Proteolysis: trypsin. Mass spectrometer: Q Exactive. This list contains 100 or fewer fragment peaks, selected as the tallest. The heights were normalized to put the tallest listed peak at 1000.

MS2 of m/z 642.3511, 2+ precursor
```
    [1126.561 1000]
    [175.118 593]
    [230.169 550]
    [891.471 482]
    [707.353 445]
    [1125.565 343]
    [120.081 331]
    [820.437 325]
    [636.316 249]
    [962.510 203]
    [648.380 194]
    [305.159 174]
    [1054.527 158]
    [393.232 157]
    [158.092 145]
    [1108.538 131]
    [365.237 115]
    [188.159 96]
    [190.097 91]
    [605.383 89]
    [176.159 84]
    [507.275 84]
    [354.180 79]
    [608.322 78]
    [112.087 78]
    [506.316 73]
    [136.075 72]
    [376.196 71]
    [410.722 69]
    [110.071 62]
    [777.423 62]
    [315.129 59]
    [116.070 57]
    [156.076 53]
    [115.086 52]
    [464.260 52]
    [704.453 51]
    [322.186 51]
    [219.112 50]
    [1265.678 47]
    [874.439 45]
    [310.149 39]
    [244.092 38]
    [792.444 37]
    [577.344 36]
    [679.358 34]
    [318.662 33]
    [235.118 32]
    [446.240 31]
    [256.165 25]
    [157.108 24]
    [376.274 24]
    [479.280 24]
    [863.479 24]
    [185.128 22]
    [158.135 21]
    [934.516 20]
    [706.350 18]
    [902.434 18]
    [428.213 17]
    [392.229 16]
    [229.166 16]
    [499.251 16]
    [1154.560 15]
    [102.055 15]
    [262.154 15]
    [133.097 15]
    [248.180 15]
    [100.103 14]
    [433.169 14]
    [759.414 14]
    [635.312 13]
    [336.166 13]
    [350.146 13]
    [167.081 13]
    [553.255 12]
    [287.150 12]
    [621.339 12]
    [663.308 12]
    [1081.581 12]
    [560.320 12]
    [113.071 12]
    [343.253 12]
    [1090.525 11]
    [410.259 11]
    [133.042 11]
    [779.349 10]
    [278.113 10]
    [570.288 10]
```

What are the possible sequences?
(tmt)-YNEALAAFR
Certainty: confident
Competing matches: none in contention

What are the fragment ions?
y1: 175.118
y2: 322.186
y4: 464.260
y5: 577.344
y6: 648.380
y7: 777.423
y8^2: 446.240
b1: 393.232
b2: 507.275
b3: 636.316
b4: 707.353
b5: 820.437
b6: 891.471
b7: 962.510
y1-18: 157.108
y1-17: 158.092
y2-17: 305.159
y3-17: 376.196
y5-17: 560.320
y7-18: 759.414
a1: 365.237
a2: 479.280
a3: 608.322
a4: 679.358
a5: 792.444
a6: 863.479
a7: 934.516
int(AL): 185.128
int(AF): 219.112
int(NE): 244.092
int(ALA): 256.165
int(NEA): 315.129
int(NEAL): 428.213
Imm-E: 102.055
Imm-R-17: 112.087
Imm-F: 120.081
Imm-Y: 136.075
tag ion: 230.169

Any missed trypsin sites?
None were missed.

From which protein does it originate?
DED domain-containing protein (NEMVEDRAFT_v1g215101, A7SNU7), residues 714 to 722.

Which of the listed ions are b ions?
b1, b2, b3, b4, b5, b6 and b7.